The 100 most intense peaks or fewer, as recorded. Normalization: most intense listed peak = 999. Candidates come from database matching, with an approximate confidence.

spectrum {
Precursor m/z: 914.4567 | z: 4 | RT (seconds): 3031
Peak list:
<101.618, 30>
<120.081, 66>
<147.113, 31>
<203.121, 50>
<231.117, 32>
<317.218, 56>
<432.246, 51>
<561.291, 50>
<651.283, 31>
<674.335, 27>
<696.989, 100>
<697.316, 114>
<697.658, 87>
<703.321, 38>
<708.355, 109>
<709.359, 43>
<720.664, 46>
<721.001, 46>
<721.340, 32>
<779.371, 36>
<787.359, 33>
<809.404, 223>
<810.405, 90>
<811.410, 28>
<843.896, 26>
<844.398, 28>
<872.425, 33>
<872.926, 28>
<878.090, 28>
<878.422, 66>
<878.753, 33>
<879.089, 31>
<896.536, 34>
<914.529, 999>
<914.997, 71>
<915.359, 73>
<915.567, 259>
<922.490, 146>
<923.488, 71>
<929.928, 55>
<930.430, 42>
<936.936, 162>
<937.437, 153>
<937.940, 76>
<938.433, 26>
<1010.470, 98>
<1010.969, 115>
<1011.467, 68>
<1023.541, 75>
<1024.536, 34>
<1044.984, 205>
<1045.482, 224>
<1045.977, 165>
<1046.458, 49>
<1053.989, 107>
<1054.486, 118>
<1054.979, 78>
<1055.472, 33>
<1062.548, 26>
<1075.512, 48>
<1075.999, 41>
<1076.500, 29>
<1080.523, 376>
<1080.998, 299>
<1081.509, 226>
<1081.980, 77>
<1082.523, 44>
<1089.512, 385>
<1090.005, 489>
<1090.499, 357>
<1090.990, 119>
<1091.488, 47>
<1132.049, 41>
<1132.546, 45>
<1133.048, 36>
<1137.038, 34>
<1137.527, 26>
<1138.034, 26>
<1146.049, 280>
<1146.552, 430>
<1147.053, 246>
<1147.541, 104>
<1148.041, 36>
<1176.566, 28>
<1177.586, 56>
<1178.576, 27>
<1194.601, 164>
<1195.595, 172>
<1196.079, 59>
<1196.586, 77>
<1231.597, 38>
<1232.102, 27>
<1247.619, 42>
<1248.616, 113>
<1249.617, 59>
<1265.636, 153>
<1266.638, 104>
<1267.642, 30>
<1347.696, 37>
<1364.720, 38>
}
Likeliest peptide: VMGDTFKPDMVAGHSLGEFSALVANGTLTFEDGLK (almost certain, 99%)
Molecular formula: C162H252N40O52S2; Error: +6.3 ppm; Bonds covered: 21 of 34; Organism: Cellulophaga lytica; Residues the ladder does not order: V1-M2, G3-F6, P8-S15, N25-G26, G33-L34
What each peak is:
120.081  imm(F)
147.113  y1+
203.121  a2+
231.117  b2+
317.218  y3+
432.246  y4+
561.291  y5+
651.283  b6+
674.335  y13-NH3++
708.355  y6+
709.359  y6+ isotope
779.371  b7+
787.359  b15++
809.404  y7+
810.405  y7+ isotope
811.410  y7+ 2nd isotope
843.896  b16++
844.398  b16++ isotope
872.425  b17++
872.926  b17++ isotope
878.090  b26+++
878.422  b26+++ isotope
878.753  b26+++ 2nd isotope
879.089  b26+++ 3rd isotope
922.490  y8+
923.488  y8+ isotope
936.936  b18++
937.437  b18++ isotope
937.940  b18++ 2nd isotope
938.433  b18++ 3rd isotope
1010.470  b19++
1010.969  b19++ isotope
1011.467  b19++ 2nd isotope
1023.541  y9+
1024.536  y9+ isotope
1044.984  b20-H2O++
1045.482  b20-H2O++ isotope
1045.977  b20-H2O++ 2nd isotope
1053.989  b20++
1054.486  b20++ isotope
1054.979  b20++ 2nd isotope
1055.472  b20++ 3rd isotope
1062.548  y10-H2O+
1080.998  b21-NH3++
1081.509  b21-NH3++ isotope
1089.512  b21++
1090.005  b21++ isotope
1090.499  b21++ 2nd isotope
1137.038  b22-H2O++
1146.049  b22++
1146.552  b22++ isotope
1147.053  b22++ 2nd isotope
1177.586  y11-NH3+
1194.601  y11+
1195.595  b23++
1247.619  y12-H2O+
1248.616  y12-NH3+
1249.617  y12-NH3+ isotope
1265.636  y12+
1266.638  y12+ isotope
1267.642  y12+ 2nd isotope
1347.696  y13-NH3+
1364.720  y13+

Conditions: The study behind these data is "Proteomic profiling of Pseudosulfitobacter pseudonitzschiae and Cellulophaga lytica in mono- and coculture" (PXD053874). The study covers Cellulophaga lytica and Pseudosulfitobacter pseudonitzschiae. Conditions of this sample: material: cells from agar colonies; medium: RMAR agar (1.2% agar). Digestion protease: trypsin. Instrument: Orbitrap Exploris 480, HCD.